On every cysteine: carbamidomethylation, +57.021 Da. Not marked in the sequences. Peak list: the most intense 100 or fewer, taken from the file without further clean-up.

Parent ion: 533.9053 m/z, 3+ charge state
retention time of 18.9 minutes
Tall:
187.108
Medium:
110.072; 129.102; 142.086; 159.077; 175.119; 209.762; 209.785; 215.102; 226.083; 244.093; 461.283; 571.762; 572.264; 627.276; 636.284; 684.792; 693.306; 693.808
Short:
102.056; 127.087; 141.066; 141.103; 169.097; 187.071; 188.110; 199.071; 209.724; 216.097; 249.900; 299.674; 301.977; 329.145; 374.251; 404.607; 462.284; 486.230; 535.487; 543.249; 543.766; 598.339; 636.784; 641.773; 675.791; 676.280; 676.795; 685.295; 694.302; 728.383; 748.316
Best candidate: DVNEGNDEEHSAKR, very high
Mods: none | Calculated mass: 1598.6921 Da | Precursor mass error: +1.2 ppm | Bonds covered: 9 of 13 | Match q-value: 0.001 | Precursor neutral mass: 1598.694 Da | Peptide ends: one end was not made by the enzyme | Order taken from the database: D1-V2, D7-E9, A12-K13
Peak labels: imm. E 102.056, imm. H 110.072, internal SA-H2O 141.066, internal SA 159.077, y1 175.119, internal EG 187.071, a2 187.108, a2 isotope 188.110, b2 215.102, internal NE-CO 216.097, internal NE-H2O 226.083, internal NE 244.093, y5++ 299.674, b3 329.145, y3 374.251, y4 461.283, y4 isotope 462.284, y8++ 486.230, y9++ 543.249, y10++ 571.762, y10++ isotope 572.264, y5 598.339, y11-H2O++ 627.276, y11++ 636.284, y11++ isotope 636.784, y12-NH3++ 684.792, y12-NH3++ isotope 685.295, y12++ 693.306, y12++ isotope 693.808

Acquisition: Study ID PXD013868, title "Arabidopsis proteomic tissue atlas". The biological material was derived from Arabidopsis thaliana. Experimental condition: strain: Columbia-0; genotype: wild type. Proteins were subjected to digestion with trypsin. The spectra come from Q Exactive HF, and fragmentation was by HCD.